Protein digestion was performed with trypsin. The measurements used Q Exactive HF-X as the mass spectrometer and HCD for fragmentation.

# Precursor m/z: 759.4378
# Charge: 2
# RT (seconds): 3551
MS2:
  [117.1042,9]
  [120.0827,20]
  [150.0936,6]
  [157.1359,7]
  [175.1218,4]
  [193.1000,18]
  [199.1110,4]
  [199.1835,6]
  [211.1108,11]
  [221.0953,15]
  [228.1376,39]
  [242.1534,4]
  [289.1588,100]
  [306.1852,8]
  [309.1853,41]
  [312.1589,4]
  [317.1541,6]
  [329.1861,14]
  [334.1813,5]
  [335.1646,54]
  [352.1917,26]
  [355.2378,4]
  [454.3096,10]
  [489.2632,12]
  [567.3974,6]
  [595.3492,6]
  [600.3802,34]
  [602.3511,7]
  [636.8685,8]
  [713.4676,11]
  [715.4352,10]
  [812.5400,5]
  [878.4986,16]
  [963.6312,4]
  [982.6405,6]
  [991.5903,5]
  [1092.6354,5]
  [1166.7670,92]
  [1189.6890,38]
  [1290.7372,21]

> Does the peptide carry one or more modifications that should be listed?
Modifications to report: none.

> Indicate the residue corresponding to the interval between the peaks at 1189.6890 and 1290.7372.
The gap equals 101.0482 and corresponds to threonine (T), which has a residue mass of 101.0477.

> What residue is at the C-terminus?
R, arginine.

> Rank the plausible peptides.
VQTPTLYLIWQR
Confidence: 99%

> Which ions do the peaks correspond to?
175.1218	y1
489.2632	y3
602.3511	y4
715.4352	y5
878.4986	y6
991.5903	y7
1092.6354	y8
1189.6890	y9
595.3492	y9++
1290.7372	y10
228.1376	b2
329.1861	b3
636.8685	y10-H2O++
211.1108	b2-NH3
312.1589	b3-NH3

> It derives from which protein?
DNA topoisomerase (CNY62_01530, A0A1D2LZI6, Brochothrix thermosphacta), residues 200 to 211; number of other genes with the same peptide: 1.

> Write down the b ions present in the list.
b2 and b3.

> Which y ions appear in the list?
y1, y3, y4, y5, y6, y7, y8, y9 and y10.

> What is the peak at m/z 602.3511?
Identity of m/z 602.3511: y4 - the last 4 residues (IWQR), charge 1+.